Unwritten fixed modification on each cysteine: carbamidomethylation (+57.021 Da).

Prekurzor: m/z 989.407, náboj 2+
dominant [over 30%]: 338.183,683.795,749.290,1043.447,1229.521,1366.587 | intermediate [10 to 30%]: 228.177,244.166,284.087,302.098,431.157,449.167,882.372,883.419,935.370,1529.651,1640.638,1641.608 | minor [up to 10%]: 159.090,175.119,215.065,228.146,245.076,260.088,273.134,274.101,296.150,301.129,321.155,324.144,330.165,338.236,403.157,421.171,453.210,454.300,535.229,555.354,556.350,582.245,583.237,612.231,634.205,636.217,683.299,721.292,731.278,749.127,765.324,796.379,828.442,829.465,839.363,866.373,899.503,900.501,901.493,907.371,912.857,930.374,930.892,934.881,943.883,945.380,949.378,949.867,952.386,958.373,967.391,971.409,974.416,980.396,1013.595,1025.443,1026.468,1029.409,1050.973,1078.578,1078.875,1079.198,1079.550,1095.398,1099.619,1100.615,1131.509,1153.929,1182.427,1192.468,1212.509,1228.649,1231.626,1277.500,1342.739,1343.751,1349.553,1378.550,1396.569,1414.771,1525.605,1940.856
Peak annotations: {"y1 +R": 175.119, "y2 +Y": 338.183, "y3 +D": 453.210, "y4 +E": 582.245, "y5 +T": 683.299, "y6 +L": 796.379, "y7 +S": 883.419, "y8 +C": 1043.447, "y9 +W": 1229.521, "y10 +H": 1366.587, "y10++": 683.795, "y11 +Y": 1529.651, "y11++": 765.324, "y13++ +SF": 882.372, "b2 +(+27.99)-AD": 215.065, "b3 +S": 302.098, "b4 +F": 449.167, "b5 +Y": 612.231, "b6 +H": 749.290, "b7 +W": 935.370, "b8 +C": 1095.398, "b9 +S": 1182.427, "b11 +LT": 1396.569, "b12 +E": 1525.605, "b13 +D": 1640.638, "y2-NH3": 321.155, "y8-H2O": 1025.443, "y9-NH3": 1212.509, "y10-NH3": 1349.553, "y14-H2O++": 930.892, "b3-H2O": 284.087, "b4-H2O": 431.157, "b6-H2O": 731.278, "b10-H2O": 1277.500, "b11-H2O": 1378.550, "a3": 274.101, "a4": 421.171, "a6": 721.292, "a7": 907.371, "prec-H2O++": 980.396, "internal-ED": 245.076, "internal-YH-CO": 273.134, "internal-HW-CO": 296.150, "internal-YH": 301.129, "internal-HW": 324.144, "internal-SFYH": 535.229, "imm. W": 159.090}
Match: (+27.99)-ADSFYHWCSLTEDYR
Match confidence: 85%
Molecular formula: C88H116N22O29S; Monoisotopic mass: 1976.7999 Da; Protein: Fibronectin type-II domain-containing protein (A0A3Q2HEG1); Location: 73-87; Species: Equus caballus; Neutral mass: 1976.799 Da; Residues whose order the peaks leave open: A1-D2

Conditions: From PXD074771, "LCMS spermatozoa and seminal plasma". The sample analysed here came from Equus caballus. Paired proteomic comparison of seminal plasma and spermatozoa fractions obtained from the same ejaculates of adult stallions. The aim is to compare abundance-based functional specialization between the two semen compartments. Experimental condition: material: spermatozoa (semen pellet). Digestion protease: trypsin. The peptide ions were fragmented by HCD; the mass spectrometer was Q Exactive HF.